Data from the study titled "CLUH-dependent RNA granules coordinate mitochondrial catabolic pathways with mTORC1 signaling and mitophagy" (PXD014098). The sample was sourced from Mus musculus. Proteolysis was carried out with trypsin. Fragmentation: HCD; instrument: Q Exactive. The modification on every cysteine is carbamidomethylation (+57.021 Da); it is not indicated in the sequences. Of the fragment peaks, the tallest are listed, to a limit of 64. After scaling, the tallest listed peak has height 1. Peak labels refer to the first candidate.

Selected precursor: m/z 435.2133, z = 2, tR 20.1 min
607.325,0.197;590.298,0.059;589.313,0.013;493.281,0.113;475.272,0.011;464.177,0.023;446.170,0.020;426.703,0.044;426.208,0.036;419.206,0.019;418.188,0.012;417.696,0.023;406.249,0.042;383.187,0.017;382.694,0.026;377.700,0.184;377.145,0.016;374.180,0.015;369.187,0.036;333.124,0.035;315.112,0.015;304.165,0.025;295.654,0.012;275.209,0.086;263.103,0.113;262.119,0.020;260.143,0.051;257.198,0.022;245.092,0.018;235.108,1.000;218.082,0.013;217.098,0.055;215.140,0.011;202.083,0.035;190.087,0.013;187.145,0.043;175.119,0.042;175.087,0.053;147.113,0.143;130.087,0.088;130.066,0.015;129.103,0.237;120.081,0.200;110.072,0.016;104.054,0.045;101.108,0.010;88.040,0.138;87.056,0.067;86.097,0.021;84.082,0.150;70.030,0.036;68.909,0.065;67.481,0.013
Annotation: 84.082 Imm-K-NH3; 87.056 Imm-N; 88.040 a1; 101.108 Imm-K; 104.054 Imm-M; 120.081 Imm-F; 129.103 y1-H2O; 130.087 y1-NH3; 147.113 y1; 202.083 int(NS); 235.108 a2; 245.092 b2-H2O; 257.198 y2-H2O; 260.143 int(MK); 262.119 int(FN); 263.103 b2; 275.209 y2; 295.654 y5-NH3++; 304.165 y5++; 315.112 int(NSM-H2O); 333.124 int(NSM); 369.187 y6-NH3++; 377.145 b3; 377.700 y6++; 406.249 y3; 426.208 parent-H2O++; 426.703 parent-NH3++; 446.170 b4-H2O; 464.177 b4; 475.272 y4-H2O; 493.281 y4; 589.313 y5-H2O; 590.298 y5-NH3; 607.325 y5
Plausible peptides:
1. DFNSMKK, 99%
PTMs: none; Chemical formula: C37H60N10O12S; Monoisotopic mass: 868.4113 Da; Precursor error: +0.9 ppm; Share of listed intensity explained: 87%; Bond coverage: 6 of 6; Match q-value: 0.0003; Taxon: Mus musculus; Observed mass: 868.412 Da; Stretches of unproven order: none